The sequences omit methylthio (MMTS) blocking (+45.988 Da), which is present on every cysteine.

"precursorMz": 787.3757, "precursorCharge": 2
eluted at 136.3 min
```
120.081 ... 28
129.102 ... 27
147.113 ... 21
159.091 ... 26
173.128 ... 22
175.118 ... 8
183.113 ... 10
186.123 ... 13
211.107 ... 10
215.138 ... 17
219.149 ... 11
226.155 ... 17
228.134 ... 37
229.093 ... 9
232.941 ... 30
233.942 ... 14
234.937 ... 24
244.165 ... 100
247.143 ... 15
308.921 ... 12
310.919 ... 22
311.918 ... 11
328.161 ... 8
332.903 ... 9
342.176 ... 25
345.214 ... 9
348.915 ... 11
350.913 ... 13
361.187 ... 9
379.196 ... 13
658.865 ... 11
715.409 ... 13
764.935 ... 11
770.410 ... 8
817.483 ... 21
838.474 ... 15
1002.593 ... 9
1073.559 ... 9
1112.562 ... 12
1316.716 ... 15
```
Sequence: EIWTSDFNTFVSK
Match probability: 60%
Other contenders: none in contention
Measured neutral mass: 1572.737 Da
Assigned peaks: immonium F at 120.081, y_1-H2O at 129.102, y_1 at 147.113, immonium W at 159.091, a_2 at 215.138

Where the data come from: The biological source of the sample is Saccharomyces cerevisiae. Peptides were generated by digestion with trypsin. These spectra were measured on Q Exactive.